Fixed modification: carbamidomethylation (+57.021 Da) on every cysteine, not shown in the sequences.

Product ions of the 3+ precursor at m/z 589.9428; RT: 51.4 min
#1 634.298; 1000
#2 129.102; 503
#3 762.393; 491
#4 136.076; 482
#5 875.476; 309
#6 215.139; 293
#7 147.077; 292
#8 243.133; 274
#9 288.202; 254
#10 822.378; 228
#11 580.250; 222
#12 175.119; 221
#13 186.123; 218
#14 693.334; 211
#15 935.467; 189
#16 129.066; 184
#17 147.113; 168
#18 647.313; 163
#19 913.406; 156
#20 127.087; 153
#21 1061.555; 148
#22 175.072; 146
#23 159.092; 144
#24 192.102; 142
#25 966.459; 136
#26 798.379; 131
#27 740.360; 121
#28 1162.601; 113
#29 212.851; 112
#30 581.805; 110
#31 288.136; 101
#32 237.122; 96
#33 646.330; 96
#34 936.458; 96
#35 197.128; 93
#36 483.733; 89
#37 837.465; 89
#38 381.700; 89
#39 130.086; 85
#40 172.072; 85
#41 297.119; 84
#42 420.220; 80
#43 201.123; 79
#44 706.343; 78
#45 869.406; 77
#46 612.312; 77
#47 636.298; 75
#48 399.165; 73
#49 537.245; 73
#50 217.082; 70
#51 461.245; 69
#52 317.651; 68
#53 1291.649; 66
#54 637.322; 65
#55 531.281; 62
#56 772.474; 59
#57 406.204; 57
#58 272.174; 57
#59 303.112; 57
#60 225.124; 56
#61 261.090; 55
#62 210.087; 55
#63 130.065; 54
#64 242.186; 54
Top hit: SSNGMETWIKPMSGSR
Certainty: 99%
Elemental formula: C73H118N22O25S2
Theoretical neutral mass: 1766.8080 Da
Precursor mass error: -0.8 ppm
Bonds covered: 11 of 15
Observed mass: 1766.807 Da
Fragment ions:
mz,ion
147.077,a(2)
159.092,immonium W
175.072,b(2)
175.119,y(1)
303.112,int NGM
317.651,y(6)++
381.700,y(7)++
406.204,y(4)
531.281,y(9)++
537.245,y(5)
581.805,y(10)++
634.298,y(6)
637.322,y(11)-H2O++
646.330,y(11)++
740.360,y(13)++
762.393,y(7)
875.476,y(8)
1061.555,y(9)
1162.601,y(10)
1291.649,y(11)

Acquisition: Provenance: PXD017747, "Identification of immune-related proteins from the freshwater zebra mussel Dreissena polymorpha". Source species: Dreissena polymorpha. The proteins underwent trypsin digestion. Data acquired on Q Exactive HF.